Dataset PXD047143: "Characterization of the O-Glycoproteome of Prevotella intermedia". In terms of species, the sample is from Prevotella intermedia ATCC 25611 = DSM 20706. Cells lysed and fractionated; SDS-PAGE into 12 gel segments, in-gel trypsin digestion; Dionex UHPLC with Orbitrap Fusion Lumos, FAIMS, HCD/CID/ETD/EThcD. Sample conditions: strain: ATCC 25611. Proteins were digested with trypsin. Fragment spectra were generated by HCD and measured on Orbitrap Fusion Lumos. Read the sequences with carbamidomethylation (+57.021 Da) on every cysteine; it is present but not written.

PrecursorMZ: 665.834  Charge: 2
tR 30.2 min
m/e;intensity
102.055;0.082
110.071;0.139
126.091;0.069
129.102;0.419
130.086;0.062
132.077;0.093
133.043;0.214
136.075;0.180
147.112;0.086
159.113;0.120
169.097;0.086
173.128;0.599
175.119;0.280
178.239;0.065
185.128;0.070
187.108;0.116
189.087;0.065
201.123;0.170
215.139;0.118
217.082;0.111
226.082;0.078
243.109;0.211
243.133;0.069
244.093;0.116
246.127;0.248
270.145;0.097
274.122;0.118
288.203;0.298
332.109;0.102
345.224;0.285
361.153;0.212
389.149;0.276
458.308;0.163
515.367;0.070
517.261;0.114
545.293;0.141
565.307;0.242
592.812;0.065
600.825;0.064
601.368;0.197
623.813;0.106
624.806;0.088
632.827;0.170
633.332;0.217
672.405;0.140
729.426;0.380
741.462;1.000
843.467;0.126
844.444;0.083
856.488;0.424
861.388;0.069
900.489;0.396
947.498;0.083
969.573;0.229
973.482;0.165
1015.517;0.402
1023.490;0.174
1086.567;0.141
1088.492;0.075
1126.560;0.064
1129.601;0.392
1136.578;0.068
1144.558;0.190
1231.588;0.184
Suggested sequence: VSEDGNGAE[Methyl]IGLR - 90%
Intensity explained: 32% | Cleavages seen: 12 of 12 | Order not fixed by the main ion series: none
What each peak is:
- y10, 1015.517
- y9, 900.489
- y7, 729.426
- y2, 288.203
- y3, 345.224
- y1, 175.119
- NGA internal, 243.109
- y5, 601.368
- y11, 1144.558
- y12, 1231.588
- y4, 458.308
- y6, 672.405
- y8, 843.467
- a2, 159.113
- b2, 187.108
- SED internal, 332.109
- b2-H2O, 169.097
- imm. E, 102.055